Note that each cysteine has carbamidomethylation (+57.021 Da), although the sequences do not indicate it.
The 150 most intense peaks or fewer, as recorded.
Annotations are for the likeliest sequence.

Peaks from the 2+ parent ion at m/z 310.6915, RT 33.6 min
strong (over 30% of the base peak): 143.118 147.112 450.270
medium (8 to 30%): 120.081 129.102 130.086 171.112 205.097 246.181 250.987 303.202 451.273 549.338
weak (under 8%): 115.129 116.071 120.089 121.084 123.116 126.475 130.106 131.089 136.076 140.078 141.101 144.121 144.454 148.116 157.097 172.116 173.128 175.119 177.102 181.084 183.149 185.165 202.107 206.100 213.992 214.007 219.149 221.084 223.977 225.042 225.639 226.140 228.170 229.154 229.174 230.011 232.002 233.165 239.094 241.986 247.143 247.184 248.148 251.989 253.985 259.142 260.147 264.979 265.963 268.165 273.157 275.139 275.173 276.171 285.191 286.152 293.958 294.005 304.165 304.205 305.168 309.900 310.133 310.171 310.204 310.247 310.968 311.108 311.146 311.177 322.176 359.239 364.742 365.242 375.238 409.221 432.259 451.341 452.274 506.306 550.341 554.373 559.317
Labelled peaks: y1+ +K 147.112, y2+ +V 246.181, y3+ +G 303.202, y4+ +F 450.270, y4++ 225.639, y5+ +V 549.338, y5++ 275.173, b2+ +AV 171.112, y1-H2O+ 129.102, y1-NH3+ 130.086, y2-H2O+ 228.170, y2-NH3+ 229.154, y3-H2O+ 285.191, y4-H2O+ 432.259, a2+ 143.118, GV internal 157.097, FG-CO internal 177.102, FG internal 205.097, VF-CO internal 219.149, VF internal 247.143, VFG internal 304.165, imm(F) 120.081, imm(F) M+1 121.084, y1-H2O+ M+1 130.106, y1-NH3+ M+1 131.089, a2+ M+1 144.121, y1+ M+1 148.116, b2+ M+1 172.116, FG internal M+1 206.100, y4++ M+1 226.140, y2-H2O+ M+1 229.174, y2+ M+1 247.184, VF internal M+1 248.148, y3+ M+1 304.205, VFG internal M+1 305.168, y4+ M+1 451.273, y4+ M+2 452.274, y5+ M+1 550.341
First choice: AVFGVK (firm)
Modifications: none
Molecular formula: C30H49N7O7
Calculated mass: 619.3693 Da
Precursor error: -1.4 ppm
Matched intensity: 83%
Backbone bonds with an ion: 5 of 5
Observed mass: 619.368 Da

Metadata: Sample from Homo sapiens. Peptides were generated by digestion with trypsin. Method used for fragmentation: HCD.